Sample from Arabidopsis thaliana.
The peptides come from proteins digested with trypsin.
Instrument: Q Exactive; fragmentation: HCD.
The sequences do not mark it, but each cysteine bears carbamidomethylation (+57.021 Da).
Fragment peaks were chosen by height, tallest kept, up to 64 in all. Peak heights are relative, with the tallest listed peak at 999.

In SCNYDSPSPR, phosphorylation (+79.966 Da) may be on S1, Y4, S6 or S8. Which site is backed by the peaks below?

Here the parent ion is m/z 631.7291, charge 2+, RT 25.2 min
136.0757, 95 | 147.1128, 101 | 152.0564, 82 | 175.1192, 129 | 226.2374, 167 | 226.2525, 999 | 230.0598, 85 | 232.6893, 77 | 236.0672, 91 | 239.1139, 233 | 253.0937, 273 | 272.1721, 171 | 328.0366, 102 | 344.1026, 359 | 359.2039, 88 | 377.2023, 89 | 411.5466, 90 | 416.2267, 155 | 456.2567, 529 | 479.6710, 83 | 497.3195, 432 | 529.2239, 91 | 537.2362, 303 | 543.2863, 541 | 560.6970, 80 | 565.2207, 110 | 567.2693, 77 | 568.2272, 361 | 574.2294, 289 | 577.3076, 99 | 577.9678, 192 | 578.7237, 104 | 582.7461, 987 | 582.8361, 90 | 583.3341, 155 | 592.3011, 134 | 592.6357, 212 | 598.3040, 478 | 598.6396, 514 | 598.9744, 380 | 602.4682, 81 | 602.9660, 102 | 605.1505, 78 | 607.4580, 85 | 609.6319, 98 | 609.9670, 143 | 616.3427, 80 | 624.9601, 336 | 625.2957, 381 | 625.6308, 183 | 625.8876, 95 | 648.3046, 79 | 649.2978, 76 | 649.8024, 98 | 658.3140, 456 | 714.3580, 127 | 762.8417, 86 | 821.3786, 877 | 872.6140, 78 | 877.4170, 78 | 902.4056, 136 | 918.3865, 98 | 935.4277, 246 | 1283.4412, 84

S1 is the site: S[Phospho]CNYDSPSPR. The fragment evidence, b2 at 328.0366, y7 at 821.3786 and y8 at 935.4277, agrees with S1 but not with Y4. S1 fits y5 at 543.2863, y6 at 658.3140 and y7 at 821.3786; the alternative, S6, fails to. Placement on S1 fits y4 at 456.2567, y5 at 543.2863 and y7 at 821.3786; placement on S8 does not.

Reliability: secure
Ion assignments:
* 136.08 = Y immonium
* 175.12 = y1
* 230.06 = b2-H3PO4
* 272.17 = y2
* 328.04 = b2
* 344.10 = b3-H3PO4
* 359.20 = y3
* 456.26 = y4
* 543.29 = y5
* 582.75 = prec-H3PO4²⁺
* 658.31 = y6
* 821.38 = y7
* 935.43 = y8